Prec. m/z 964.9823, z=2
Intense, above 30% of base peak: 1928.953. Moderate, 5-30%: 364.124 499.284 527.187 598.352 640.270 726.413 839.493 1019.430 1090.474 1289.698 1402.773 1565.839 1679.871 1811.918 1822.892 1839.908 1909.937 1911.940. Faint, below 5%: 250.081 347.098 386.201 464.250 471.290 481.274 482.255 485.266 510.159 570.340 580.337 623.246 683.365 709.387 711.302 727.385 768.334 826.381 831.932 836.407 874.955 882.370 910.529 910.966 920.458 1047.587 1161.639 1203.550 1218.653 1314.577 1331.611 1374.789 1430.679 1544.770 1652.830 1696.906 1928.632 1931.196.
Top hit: GSLQIVQIAHGGGALYNC(cam)A
Certainty: confident, 99%
Modifications: carbamidomethylation on C18 | Elemental formula: C83H133N25O26S | Precursor mass error: -3.8 ppm | Share of listed intensity explained: 85% | Cleavages seen: 15 of 18 | Measured neutral mass: 1927.950 Da | Order taken from the database: G1-L3
Fragment matches: 250.081 y2 +C(cam)A, 364.124 y3 +N, 527.187 y4 +Y, 640.270 y5 +L, 711.302 y6 +A, 768.334 y7 +G, 882.370 y9 +GG, 1019.430 y10 +H, 1090.474 y11 +A, 1203.550 y12 +I, 1331.611 y13 +Q, 1430.679 y14 +V, 836.407 y16^2 +QI, 386.201 b4, 499.284 b5 +I, 598.352 b6 +V, 726.413 b7 +Q, 839.493 b8 +I, 910.529 b9 +A, 1047.587 b10 +H, 1161.639 b12 +GG, 1218.653 b13 +G, 1289.698 b14 +A, 1402.773 b15 +L, 1565.839 b16 +Y, 1679.871 b17 +N, 1839.908 b18 +C(cam), 920.458 b18^2, 347.098 y3-NH3, 510.159 y4-NH3, 623.246 y5-NH3, 1314.577 y13-NH3, 481.274 b5-H2O, 482.255 b5-NH3, 580.337 b6-H2O, 709.387 b7-NH3, 831.932 b17-NH3^2, 1822.892 b18-NH3, 471.290 a5, 1811.918 a18, 1928.953 precursor

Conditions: The biological material was derived from Periconia digitata. Conditions of this sample: strain: Y3 (CNCM I-4278); material: mycelium. Digestion: trypsin. Spectra were acquired on timsTOF Pro.